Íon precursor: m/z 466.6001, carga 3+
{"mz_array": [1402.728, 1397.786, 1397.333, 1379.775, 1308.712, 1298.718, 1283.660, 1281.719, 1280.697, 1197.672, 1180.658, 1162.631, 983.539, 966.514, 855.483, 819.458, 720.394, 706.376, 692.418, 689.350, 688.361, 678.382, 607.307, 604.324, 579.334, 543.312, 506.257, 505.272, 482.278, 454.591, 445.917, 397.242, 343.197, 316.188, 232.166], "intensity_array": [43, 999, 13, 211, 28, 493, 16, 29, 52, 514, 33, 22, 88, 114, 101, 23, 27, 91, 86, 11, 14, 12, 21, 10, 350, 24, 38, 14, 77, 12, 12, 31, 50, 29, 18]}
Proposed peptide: VTK(hib)QYLPHVAR
Certainty: 75%
Competing matches: another sequence or form 25%
Ions assigned: {"316.188": "int(TK(hib))", "343.197": "int(K(hib)Q)", "397.242": "b(3)-18", "482.278": "y(4)", "506.257": "int(K(hib)QY)", "543.312": "b(4)", "579.334": "y(5)", "607.307": "int(TK(hib)QY)", "678.382": "a(5)", "688.361": "b(5)-18", "689.350": "b(5)-17", "692.418": "y(6)", "706.376": "b(5)", "819.458": "b(6)", "855.483": "y(7)", "966.514": "y(8)-17", "983.539": "y(8)", "1197.672": "y(9)", "1280.697": "y(10)-18", "1298.718": "y(10)", "1397.786": "precursor"}

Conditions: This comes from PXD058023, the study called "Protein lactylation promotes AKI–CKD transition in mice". The sample was prepared from Mus musculus. Sample details: material: kidney. Proteolytic enzyme: trypsin. Data were collected on timsTOF Pro. Charge deconvolution was applied to those fragments whose charge was readable.